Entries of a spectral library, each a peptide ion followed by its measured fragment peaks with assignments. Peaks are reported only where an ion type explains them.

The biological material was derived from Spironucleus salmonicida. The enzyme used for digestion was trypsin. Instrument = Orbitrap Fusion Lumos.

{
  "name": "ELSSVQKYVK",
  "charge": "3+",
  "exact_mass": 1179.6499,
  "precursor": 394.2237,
  "mz_array": [129.102,130.086,147.076,147.113,175.071,215.139,225.123,228.134,246.181,312.155,324.688,382.737,391.234,409.244,420.223,426.253,460.764,469.769,519.292,519.330,537.339,648.370,665.398,764.467,834.476,851.497,938.530],
  "intensity_array": [37,31,20,53,18,31,24,14,22,11,11,32,6,40,13,51,13,100,20,6,44,36,74,36,2,9,3],
  "ion": ["y1-18","y1-17","internal-SS-28","y1","internal-SS","a2","b2-18","internal-VQ","y2","b3-18","y5-17^2","y6^2","y3-18","y3","internal-QKY","y7^2","y8-18^2","y8^2","internal-VQKY","y4-18","y4","y5-17","y5","y6","y7-17","y7","y8"]
}
Posterior probability: 99%

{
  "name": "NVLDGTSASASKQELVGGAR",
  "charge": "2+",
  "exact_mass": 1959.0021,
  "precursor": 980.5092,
  "mz_array": [186.123,214.118,327.201,360.198,459.267,572.349,600.297,680.859,701.392,731.385,740.358,758.366,759.895,817.409,817.912,829.449,865.436,873.952,957.547,971.504,971.996,1044.577,1115.614,1202.646,1273.683,1360.711,1361.719,1461.762,1462.755,1518.794,1519.788,1633.796,1746.888],
  "intensity_array": [61,52,23,56,25,12,7,12,8,12,9,9,100,21,25,40,16,94,28,46,93,52,50,78,58,55,62,10,10,26,35,52,12],
  "ion": ["a2","b2","b3","y4","y5","y6","b6","y14^2","y7","y15^2","b8-18","b8","y16^2","y17^2","y17^2 iso1","y8","y18-17^2","y18^2","y9","precursor-18^2","precursor-17^2","y10","y11","y12","y13","y14","y14 iso1","y15","y15 iso1","y16","y16 iso1","y17","y18"]
}
Posterior probability: 99%